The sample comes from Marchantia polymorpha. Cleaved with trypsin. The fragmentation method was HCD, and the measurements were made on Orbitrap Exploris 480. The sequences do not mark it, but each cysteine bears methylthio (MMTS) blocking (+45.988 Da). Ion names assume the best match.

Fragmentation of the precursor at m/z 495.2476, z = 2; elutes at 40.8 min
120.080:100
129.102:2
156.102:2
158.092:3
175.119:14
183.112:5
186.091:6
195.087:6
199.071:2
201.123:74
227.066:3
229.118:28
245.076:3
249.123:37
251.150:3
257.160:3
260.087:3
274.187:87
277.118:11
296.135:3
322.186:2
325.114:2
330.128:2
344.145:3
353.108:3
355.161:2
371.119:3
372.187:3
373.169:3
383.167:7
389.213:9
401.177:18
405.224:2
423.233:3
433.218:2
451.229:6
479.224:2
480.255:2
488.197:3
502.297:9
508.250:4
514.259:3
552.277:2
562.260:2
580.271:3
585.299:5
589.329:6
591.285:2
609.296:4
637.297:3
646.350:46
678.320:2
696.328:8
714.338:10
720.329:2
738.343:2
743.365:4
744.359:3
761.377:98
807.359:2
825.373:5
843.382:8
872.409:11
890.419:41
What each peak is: 761.377 y7; 274.187 y2; 201.123 a2; 646.350 y6; 890.419 y8; 229.118 b2; 175.119 y1; 872.409 y8-H2O; 389.213 y3; 502.297 y4; 589.329 y5; 743.365 y7-H2O; 372.187 y3-NH3; 227.066 int. ED-H2O; 260.087 int. DGS; 257.160 y2-NH3; 344.145 b3; 245.076 int. ED; 488.197 b5; 373.169 int. DGSL; 158.092 y1-NH3
Sequence: VEDGSLDVR - almost certain, 99%
PTMs: none | Elemental formula: C40H68N12O17 | Share of listed intensity explained: 60% | Bond coverage: 8 of 8 | Measured neutral mass: 988.481 Da